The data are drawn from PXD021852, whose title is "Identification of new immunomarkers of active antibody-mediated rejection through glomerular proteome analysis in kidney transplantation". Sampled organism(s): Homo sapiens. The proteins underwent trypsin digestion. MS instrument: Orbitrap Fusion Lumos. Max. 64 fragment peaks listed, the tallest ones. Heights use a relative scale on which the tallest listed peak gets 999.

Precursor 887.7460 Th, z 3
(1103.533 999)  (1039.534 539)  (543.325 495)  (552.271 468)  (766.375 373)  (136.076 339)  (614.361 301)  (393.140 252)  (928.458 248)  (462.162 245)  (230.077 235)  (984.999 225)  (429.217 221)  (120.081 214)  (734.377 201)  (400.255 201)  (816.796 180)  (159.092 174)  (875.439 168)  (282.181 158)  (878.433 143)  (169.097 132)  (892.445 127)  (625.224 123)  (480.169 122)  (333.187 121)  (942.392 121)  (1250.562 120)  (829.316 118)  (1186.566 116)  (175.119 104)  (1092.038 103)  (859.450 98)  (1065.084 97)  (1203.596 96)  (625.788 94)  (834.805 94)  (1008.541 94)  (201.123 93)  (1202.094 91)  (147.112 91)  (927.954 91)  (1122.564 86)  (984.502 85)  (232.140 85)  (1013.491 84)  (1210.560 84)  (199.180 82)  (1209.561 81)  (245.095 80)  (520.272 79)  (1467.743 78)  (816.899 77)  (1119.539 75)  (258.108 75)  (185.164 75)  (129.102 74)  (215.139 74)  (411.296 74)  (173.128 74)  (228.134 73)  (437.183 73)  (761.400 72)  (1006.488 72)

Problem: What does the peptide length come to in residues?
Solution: Number of residues: 23.

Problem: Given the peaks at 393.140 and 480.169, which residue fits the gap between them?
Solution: The gap comes to 87.029. The residue that fits is serine (S), residue mass 87.032.

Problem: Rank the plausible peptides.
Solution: NDYSYWLSTPALM[Oxidation]PMNM[Oxidation]APITGR (prob. 95%)

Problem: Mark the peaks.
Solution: y1 = 175.119, y2 = 232.140, y3 = 333.187, y5 = 543.325, y6 = 614.361, y7 = 761.400, y8 = 875.439, y9 = 1006.488, y10 = 1103.533, y10++ = 552.271, y11 = 1250.562, y11++ = 625.788, y14++ = 766.375, y15++ = 816.899, b2 = 230.077, b3 = 393.140, b4 = 480.169, b6 = 829.316, b7 = 942.392, y8-H2O++ = 429.217, y10-CH4SO = 1039.534, y10-CH4SO++ = 520.272, y11-CH4SO = 1186.566, y14-CH4SO = 1467.743, y14-CH4SO++ = 734.377, b4-H2O = 462.162, b5-H2O = 625.224, internal PA = 169.097, internal LS-CO = 173.128, internal LS = 201.123, internal IT = 215.139, internal M[Oxidation]P = 245.095, internal PAL = 282.181, internal SYW = 437.183, imm. Y = 136.076, imm. W = 159.092

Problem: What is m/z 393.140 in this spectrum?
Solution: Peak m/z 393.140 -> b3: the first 3 residues (NDY), charge 1+.

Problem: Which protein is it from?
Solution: Collagen alpha-3(IV) chain (COL4A3, Q01955), residues 1517 to 1539.

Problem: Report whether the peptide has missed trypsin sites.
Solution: Missed cleavages: none.

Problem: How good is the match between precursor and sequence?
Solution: The calculated m/z equals 887.7430; accordingly, the error equals +3.3 ppm.